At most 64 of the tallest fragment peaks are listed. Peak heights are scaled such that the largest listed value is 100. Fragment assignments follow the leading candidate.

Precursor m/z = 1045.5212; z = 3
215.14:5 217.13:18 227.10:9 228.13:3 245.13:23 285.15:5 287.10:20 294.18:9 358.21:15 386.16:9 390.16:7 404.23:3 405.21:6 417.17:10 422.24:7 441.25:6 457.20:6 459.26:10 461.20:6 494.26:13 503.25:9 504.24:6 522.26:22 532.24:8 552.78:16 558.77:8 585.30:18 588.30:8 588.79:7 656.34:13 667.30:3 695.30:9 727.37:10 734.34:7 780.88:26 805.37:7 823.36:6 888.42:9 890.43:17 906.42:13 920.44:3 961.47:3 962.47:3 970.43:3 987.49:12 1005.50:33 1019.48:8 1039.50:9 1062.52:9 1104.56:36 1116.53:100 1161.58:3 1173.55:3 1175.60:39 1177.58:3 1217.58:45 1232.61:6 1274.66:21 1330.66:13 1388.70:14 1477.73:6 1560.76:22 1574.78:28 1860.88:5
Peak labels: 294.18 -> y2 +FK | 422.24 -> y3 +Q | 585.30 -> y4 +Y | 656.34 -> y5 +A | 727.37 -> y6 +A | 890.43 -> y7 +Y | 1019.48 -> y8 +E | 1116.53 -> y9 +P | 558.77 -> y9++ | 1217.58 -> y10 +T | 1330.66 -> y11 +L | 1477.73 -> y12 +F | 1574.78 -> y13 +P | 1860.88 -> y15 +ND(+57.02) | 522.26 -> b5 | 734.34 -> b7 +PD | 805.37 -> b8 +A | 906.42 -> b9 +T | 1005.50 -> b10 +V | 503.25 -> b10++ | 1104.56 -> b11 +V | 552.78 -> b11++ | 1175.60 -> b12 +A | 588.30 -> b12++ | 1274.66 -> b13 +V | 1388.70 -> b14 +N | 1560.76 -> b15 +D(+57.02) | 780.88 -> b15++ | 404.23 -> y3-H2O | 405.21 -> y3-NH3 | 888.42 -> b9-H2O | 987.49 -> b10-H2O | 1039.50 -> parent-H2O+++ | 215.14 -> int LT | 217.13 -> int PF-CO | 227.10 -> int PE | 245.13 -> int PF | 285.15 -> int AVN | 287.10 -> int ND(+57.02) | 358.21 -> int PFL | 386.16 -> int VND(+57.02) | 390.16 -> int PEY | 417.17 -> int D(+57.02)PF | 457.20 -> int AVND(+57.02) | 459.26 -> int PFLT | 461.20 -> int PEYA | 532.24 -> int PEYAA | 695.30 -> int PEYAAY
Call: AALEHPDATVVAVND(+57.02)PFLTPEYAAYQFK (good, 90%)
Mods: carbamidomethylation on D15
Elemental formula: C145H212N34O44
Precursor mass error: +0.7 ppm
Intensity explained: 90%
Order taken from the database: A1-H5, P6-D7, F27-K28

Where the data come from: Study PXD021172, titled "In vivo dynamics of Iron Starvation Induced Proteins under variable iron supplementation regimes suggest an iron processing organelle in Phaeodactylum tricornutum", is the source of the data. The sample derives from Phaeodactylum tricornutum. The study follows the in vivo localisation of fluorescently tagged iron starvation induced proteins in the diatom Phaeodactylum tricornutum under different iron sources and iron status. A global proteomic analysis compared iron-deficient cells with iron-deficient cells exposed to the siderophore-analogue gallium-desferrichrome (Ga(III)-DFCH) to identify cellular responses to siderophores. Sample conditions: material: cells. Protein cleavage by trypsin. MS/MS acquired on Q Exactive Plus.